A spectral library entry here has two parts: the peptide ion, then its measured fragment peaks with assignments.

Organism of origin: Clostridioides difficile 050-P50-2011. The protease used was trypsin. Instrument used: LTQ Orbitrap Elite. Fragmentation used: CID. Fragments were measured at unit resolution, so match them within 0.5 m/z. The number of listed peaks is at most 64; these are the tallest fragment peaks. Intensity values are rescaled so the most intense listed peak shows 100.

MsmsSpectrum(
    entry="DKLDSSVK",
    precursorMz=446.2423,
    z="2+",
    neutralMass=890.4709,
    mz=[129.0, 147.2, 173.1, 198.2, 201.2, 209.1, 226.1, 227.1, 244.1, 245.1, 328.3, 329.3, 330.2, 333.3, 339.2, 340.3, 341.2, 342.1, 346.1, 357.3, 358.3, 379.6, 380.4, 388.9, 394.0, 402.5, 405.8, 406.9, 411.2, 414.2, 414.9, 416.1, 417.3, 420.2, 421.3, 422.5, 423.9, 427.4, 428.5, 429.3, 430.1, 437.5, 438.3, 472.3, 473.3, 535.3, 536.3, 559.4, 562.3, 563.4, 629.4, 630.5, 648.4, 649.4, 650.5, 674.4, 691.3, 692.4, 727.4, 745.5, 746.6, 758.4, 763.5, 764.5],
    abundance=[3.3, 3.1, 9.5, 2.4, 6.4, 8.4, 21.2, 3.8, 9.1, 2.7, 2.0, 1.6, 1.4, 4.5, 7.3, 2.1, 2.3, 4.0, 1.6, 7.5, 1.9, 2.5, 9.7, 62.4, 7.5, 2.5, 1.8, 1.6, 1.6, 6.1, 3.1, 1.5, 2.5, 22.4, 3.2, 1.5, 2.2, 2.2, 19.8, 11.4, 23.9, 100.0, 17.1, 10.6, 2.1, 32.5, 6.3, 2.4, 6.7, 1.6, 3.4, 2.6, 75.1, 24.4, 2.3, 1.9, 27.5, 7.0, 2.5, 7.6, 2.3, 4.3, 3.9, 1.5],
    assignment=["", "y1", "", "", "", "", "b2-H2O", "", "b2", "", "", "", "", "y3", "b3-H2O", "", "", "", "", "b3", "b3 13C", "", "", "y7 2+", "", "", "", "", "", "", "", "", "", "y4", "y4 13C", "", "", "", "", "", "", "parent-H2O 2+", "", "b4", "b4 13C", "y5", "y5 13C", "b5", "", "", "b6-NH3", "", "y6", "y6 13C", "", "", "", "", "b7-H2O", "b7", "b7 13C", "y7-H2O", "", ""]
)
Match confidence: 0.99

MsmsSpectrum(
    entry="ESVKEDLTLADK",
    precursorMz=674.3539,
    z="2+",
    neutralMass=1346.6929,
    mz=[246.1, 333.2, 516.8, 547.3, 553.5, 555.3, 556.2, 566.4, 573.3, 577.3, 580.1, 582.3, 585.2, 585.9, 608.9, 610.1, 611.0, 617.0, 621.7, 625.7, 631.4, 640.2, 641.9, 643.5, 644.5, 647.4, 648.7, 652.2, 653.2, 656.6, 657.4, 660.5, 661.5, 662.7, 665.5, 666.4, 688.4, 700.5, 743.4, 753.2, 771.5, 775.5, 776.4, 777.5, 800.1, 835.7, 885.5, 886.5, 887.5, 904.5, 905.4, 906.6, 908.5, 1015.7, 1016.6, 1032.6, 1033.5, 1086.7, 1104.6, 1153.6, 1183.7, 1201.7, 1202.6, 1203.6],
    abundance=[2.3, 1.5, 5.1, 2.6, 6.1, 2.6, 1.8, 4.6, 2.8, 45.6, 3.0, 2.2, 9.1, 5.1, 2.7, 6.2, 2.3, 3.6, 3.2, 5.1, 1.8, 1.7, 1.9, 2.4, 2.9, 1.9, 2.6, 3.8, 3.4, 14.0, 9.5, 5.8, 1.7, 5.8, 100.0, 15.8, 2.0, 1.8, 2.1, 1.7, 3.5, 4.9, 2.4, 1.7, 4.5, 1.5, 1.9, 4.6, 2.2, 10.5, 3.5, 1.7, 3.3, 1.5, 3.1, 2.3, 1.7, 2.0, 2.1, 1.7, 2.0, 2.3, 2.2, 2.6],
    assignment=["", "y3", "", "y5", "", "b5-H2O", "", "y10 2+", "b5", "", "", "", "", "", "", "y11 2+", "", "", "", "", "", "", "", "y6-NH3", "", "", "", "", "", "", "", "y6", "y6 13C", "", "parent-H2O 2+", "", "b6", "", "", "", "", "y7", "y7 13C", "", "", "", "", "y8-H2O", "", "y8", "y8 13C", "", "", "", "", "y9", "y9 13C", "b10", "", "", "b11-H2O", "", "", ""]
)
Match confidence: 0.99